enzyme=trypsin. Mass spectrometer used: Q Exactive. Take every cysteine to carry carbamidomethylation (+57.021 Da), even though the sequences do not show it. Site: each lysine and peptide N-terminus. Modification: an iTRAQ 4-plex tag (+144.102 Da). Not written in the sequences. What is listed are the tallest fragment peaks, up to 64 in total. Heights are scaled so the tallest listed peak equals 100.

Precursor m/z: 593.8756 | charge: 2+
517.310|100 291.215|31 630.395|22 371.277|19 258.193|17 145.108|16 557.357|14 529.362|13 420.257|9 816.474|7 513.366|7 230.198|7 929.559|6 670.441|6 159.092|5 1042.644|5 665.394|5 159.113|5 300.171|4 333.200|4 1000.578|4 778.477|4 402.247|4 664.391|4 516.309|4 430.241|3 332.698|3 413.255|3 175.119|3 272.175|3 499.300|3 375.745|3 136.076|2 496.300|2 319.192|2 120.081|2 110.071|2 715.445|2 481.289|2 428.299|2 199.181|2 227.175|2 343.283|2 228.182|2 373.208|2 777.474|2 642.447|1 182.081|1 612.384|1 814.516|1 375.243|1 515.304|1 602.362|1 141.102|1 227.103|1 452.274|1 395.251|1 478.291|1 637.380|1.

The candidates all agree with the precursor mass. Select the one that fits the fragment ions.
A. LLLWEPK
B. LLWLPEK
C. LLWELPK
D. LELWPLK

Answer B: LLWLPEK.

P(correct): 0.99
Matched peaks: cleaved tag = 145.11, imm(W) = 159.09, internal PE = 227.10, a1 = 230.20, b1 = 258.19, internal LW-CO = 272.18, y1 = 291.22, internal LW = 300.17, a2 = 343.28, b2 = 371.28, y2-H2O = 402.25, internal LWL = 413.26, y2 = 420.26, y3-H2O = 499.30, y3 = 517.31, a3 = 529.36, b3 = 557.36, y4-H2O = 612.38, y4 = 630.40, a4 = 642.45, b4 = 670.44, y5 = 816.47, y6 = 929.56